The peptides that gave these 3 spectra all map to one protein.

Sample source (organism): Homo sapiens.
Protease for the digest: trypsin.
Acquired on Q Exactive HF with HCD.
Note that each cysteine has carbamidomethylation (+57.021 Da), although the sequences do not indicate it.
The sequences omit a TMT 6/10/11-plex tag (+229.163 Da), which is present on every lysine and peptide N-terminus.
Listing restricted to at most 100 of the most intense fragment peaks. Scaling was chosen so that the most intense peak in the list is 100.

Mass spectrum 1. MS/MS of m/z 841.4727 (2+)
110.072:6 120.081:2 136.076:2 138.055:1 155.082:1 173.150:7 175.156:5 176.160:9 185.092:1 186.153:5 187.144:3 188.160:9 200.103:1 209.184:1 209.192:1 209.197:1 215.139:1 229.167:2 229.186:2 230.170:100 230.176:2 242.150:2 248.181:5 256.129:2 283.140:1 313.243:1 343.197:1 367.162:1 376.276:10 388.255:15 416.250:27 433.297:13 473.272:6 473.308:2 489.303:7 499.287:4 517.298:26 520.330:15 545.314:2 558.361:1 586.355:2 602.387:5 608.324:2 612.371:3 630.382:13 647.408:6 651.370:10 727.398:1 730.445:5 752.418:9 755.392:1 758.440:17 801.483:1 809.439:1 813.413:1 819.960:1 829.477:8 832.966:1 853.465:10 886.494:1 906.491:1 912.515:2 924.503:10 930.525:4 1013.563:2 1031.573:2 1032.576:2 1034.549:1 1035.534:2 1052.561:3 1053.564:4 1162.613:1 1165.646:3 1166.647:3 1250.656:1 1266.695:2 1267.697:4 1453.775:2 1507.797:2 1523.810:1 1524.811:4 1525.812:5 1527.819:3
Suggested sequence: WTLQATTMSGK
Confidence: very high, 99%
Alternative assignments: n/a
Peak identities:
187.14  internal TL-CO
200.10  internal QA
215.14  internal TL
230.17  cleaved tag
242.15  internal LQ
343.20  internal TLQ
376.28  y1
388.26  a1
416.25  b1
433.30  y2
489.30  a2
499.29  b2-H2O
517.30  b2
520.33  y3
602.39  a3
612.37  b3-H2O
630.38  b3
651.37  y4
730.45  a4
752.42  y5
758.44  b4
801.48  a5
829.48  b5
832.97  prec-NH3++
853.47  y6
906.49  y7-H2O
912.52  b6-H2O
924.50  y7
930.53  b6
1013.56  b7-H2O
1031.57  b7
1032.58  b7 isotope
1034.55  y8-H2O
1035.53  y8-NH3
1052.56  y8
1053.56  y8 isotope
1162.61  b8
1165.65  y9
1166.65  y9 isotope
1266.70  y10

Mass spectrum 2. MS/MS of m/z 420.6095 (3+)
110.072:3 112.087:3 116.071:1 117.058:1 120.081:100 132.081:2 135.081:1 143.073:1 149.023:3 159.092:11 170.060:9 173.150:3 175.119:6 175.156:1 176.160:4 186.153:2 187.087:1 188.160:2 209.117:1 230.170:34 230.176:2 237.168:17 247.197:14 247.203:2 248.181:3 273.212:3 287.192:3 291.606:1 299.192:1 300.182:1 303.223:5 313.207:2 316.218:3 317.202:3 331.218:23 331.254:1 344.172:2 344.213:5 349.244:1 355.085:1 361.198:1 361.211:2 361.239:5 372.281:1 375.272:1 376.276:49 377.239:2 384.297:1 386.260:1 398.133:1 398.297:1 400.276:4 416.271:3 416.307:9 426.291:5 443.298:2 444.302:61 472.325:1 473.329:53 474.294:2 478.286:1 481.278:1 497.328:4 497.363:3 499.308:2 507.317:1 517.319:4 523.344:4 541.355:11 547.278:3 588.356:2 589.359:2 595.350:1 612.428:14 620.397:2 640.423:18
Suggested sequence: TLPVFPK
Confidence: very high, 98%
Alternative assignments: n/a
Peak identities:
120.08  Imm-F
230.17  cleaved tag
237.17  y2++
303.22  a1
331.22  b1
376.28  y1
416.31  a2
426.29  b2-H2O
444.30  b2
473.33  y2
523.34  b3-H2O
541.36  b3
612.43  a4
620.40  y3
640.42  b4

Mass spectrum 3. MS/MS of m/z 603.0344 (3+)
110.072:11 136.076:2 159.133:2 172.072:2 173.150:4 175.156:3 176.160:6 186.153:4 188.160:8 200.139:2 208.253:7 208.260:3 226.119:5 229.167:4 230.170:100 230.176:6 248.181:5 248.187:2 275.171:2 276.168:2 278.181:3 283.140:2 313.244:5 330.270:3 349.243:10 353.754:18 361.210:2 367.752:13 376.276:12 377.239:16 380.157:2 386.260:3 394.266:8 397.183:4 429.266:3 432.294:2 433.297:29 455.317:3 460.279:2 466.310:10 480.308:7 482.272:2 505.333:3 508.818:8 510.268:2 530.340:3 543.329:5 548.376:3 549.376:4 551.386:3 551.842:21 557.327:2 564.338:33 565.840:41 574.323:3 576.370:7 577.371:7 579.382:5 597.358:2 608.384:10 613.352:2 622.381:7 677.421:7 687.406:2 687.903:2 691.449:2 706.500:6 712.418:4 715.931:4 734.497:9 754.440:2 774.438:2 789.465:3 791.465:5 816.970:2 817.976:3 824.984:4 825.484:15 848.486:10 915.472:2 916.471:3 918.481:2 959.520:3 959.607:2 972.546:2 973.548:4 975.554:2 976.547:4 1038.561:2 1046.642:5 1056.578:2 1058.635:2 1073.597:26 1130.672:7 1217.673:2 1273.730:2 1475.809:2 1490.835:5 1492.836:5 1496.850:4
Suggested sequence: FKPQGNIMGK
Confidence: very high, 99%
Alternative assignments: n/a
Peak identities:
230.17  cleaved tag
283.14  internal PQG
349.24  a1
367.75  b2++
376.28  y1
377.24  b1
397.18  internal PQGN
433.30  y2
480.31  b4++
508.82  b5++
510.27  internal PQGNI
557.33  b6-NH3++
564.34  y3
565.84  b6++
597.36  prec-NH3+++
622.38  b7++
677.42  y4
687.90  b8++
706.50  a2
715.93  y9++
734.50  b2
774.44  y5-NH3
791.47  y5
848.49  y6
959.52  y7-NH3
959.61  b4
976.55  y7
1056.58  y8-NH3
1073.60  y8
1130.67  b6

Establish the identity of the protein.
Solute carrier family 15 member 1 (SLC15A1, P46059).

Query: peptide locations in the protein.
FKPQGNIMGK (226-235), WTLQATTMSGK (304-314), TLPVFPK (385-391).

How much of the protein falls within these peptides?
Together they cover 28 out of 708 residues (4%).